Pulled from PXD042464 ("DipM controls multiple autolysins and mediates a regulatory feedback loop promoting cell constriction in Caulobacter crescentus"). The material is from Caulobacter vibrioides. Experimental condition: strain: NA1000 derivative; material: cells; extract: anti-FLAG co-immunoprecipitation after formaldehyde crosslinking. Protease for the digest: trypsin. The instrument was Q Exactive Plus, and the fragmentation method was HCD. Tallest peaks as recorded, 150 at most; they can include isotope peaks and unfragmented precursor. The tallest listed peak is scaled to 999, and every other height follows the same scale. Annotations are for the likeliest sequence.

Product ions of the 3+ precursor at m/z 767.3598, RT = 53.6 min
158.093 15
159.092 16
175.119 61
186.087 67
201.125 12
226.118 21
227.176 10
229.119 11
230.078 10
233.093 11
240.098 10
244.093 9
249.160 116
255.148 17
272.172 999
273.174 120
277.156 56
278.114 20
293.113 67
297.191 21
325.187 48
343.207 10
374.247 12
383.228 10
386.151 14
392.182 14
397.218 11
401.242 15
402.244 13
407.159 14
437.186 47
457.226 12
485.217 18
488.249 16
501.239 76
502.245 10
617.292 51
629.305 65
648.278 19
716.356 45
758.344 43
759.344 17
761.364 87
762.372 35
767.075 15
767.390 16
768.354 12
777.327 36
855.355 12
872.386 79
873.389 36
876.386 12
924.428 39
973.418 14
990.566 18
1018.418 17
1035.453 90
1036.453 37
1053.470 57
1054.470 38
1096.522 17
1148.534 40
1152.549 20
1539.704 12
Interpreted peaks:
175.119	y1 +R
272.172	y2 +P
501.239	y5 +GGD
629.305	y6 +Q
758.344	y7 +E
872.386	y8 +N
1035.453	y9 +Y
1148.534	y10 +L
1539.704	y13 +YEV
277.156	b2 +LY
437.186	b3 +C(+57.02)
761.364	b7
924.428	b8 +Y
1053.470	b9 +E
1152.549	b10 +V
158.093	y1-NH3
255.148	y2-NH3
855.355	y8-NH3
1018.418	y9-NH3
249.160	a2
186.087	internal-QG
201.125	internal-EV-CO
226.118	internal-PAG
229.119	internal-EV
230.078	internal-GGD
244.093	internal-NE
278.114	internal-YN
293.113	internal-YE
325.187	internal-PAGV
386.151	internal-C(+57.02)PAG
392.182	internal-VYE
407.159	internal-YNE
488.249	internal-PAGVY
617.292	internal-PAGVYE
273.174	y2 iso1
502.245	y5 iso1
759.344	y7 iso1
762.372	b7 iso1
873.389	y8 iso1
1036.453	y9 iso1
1054.470	b9 iso1
Sequences that fit:
- LYC(+57.02)PAGVYEVLYNEQGGDPR | 99%
Theoretical neutral mass: 2299.0579 Da
Precursor mass error: -0.2 ppm
Intensity explained: 88%
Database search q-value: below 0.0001
Protein: Electron transfer flavoprotein-ubiquinone oxidoreductase (fzeA, A0A0H3C7Z9)
Position in protein: 500-519
Protein's organism: Caulobacter vibrioides
Residues whose order the peaks leave open: L1-Y2, P4-V7, G16-D18